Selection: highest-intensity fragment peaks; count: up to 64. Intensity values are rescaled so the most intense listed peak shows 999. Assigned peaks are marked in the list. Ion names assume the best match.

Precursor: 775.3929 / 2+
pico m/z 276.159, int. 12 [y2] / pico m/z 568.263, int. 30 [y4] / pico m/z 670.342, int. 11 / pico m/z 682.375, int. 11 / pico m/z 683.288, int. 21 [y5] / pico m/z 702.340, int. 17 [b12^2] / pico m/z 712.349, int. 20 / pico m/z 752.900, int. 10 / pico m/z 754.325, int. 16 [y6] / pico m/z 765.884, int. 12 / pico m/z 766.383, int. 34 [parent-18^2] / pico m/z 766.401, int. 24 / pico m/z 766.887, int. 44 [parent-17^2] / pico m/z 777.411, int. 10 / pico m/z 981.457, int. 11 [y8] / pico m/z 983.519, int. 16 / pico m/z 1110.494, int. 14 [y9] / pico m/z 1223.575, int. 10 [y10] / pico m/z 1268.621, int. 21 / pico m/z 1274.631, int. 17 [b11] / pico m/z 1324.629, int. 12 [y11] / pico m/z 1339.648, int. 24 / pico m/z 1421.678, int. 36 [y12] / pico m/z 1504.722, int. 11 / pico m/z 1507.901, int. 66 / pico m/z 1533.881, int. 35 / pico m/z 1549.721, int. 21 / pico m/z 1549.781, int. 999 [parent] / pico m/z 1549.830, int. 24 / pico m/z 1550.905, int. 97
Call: KPTIENIADYEEK 99%
Chemical formula: C68H108N16O25 | Theoretical neutral mass: 1548.7672 Da | Precursor mass error: +2.6 ppm | Explained intensity: 76% | Bonds covered: 10 of 12 | Measured neutral mass: 1548.771 Da | Stretches of unproven order: N6-I7, Y10-E11

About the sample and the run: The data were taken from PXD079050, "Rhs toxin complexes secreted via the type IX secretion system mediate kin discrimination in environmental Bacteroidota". Sample species: Chryseobacterium nematophagum. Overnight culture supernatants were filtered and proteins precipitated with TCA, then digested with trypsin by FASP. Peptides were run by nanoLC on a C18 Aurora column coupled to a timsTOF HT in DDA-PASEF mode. Experimental condition: material: culture supernatant (secreted proteins); time: overnight culture; extract: TCA precipitation. Protein digestion was performed with trypsin. The mass spectrometer used for acquisition was timsTOF HT.